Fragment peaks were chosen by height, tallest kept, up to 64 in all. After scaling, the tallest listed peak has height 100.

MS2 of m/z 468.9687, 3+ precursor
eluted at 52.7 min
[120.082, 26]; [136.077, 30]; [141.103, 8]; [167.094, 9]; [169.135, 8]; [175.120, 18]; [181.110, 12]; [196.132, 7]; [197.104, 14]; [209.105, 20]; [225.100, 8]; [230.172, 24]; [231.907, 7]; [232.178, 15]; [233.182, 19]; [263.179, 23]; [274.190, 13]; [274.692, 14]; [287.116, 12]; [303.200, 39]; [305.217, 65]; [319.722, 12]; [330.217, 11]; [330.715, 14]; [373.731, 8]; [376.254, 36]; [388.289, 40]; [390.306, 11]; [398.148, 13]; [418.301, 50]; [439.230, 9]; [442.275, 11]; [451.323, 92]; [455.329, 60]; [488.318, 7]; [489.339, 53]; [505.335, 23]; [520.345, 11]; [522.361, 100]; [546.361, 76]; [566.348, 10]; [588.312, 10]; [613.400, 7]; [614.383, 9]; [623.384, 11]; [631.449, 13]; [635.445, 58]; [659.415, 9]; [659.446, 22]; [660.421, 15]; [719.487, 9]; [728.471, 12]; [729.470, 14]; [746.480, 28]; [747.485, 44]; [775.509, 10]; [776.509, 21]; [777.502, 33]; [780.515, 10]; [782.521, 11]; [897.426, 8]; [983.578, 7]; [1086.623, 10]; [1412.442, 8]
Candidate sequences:
- (tmtpro)-ALGISHAK(tmtpro) (99%)
PTMs: a TMTpro tag on the N-terminus and a TMTpro tag on K8; Elemental formula: C51[13C]14H111N13[15N]4O16; Intensity explained: 40%; Bonds covered: 7 of 7; Precursor neutral mass: 1403.884 Da
Annotation: y1 451.323 | y2 522.361 | y3 659.415 | y3++ 330.217 | y4++ 373.731 | b1 376.254 | b2 489.339 | b3 546.361 | b4 659.446 | b5 746.480 | b6++ 442.275 | y2-NH3 505.335 | b5-H2O 728.471 | a4 631.449 | whole tag 305.217

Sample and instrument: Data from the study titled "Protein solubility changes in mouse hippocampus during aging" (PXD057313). Taxon: Mus musculus. Recorded for this sample: run type: fraction series; material: hippocampus; fraction: 15. The proteins had been digested by trypsin. The instrument in this experiment was Orbitrap Exploris 480; ions were fragmented by HCD.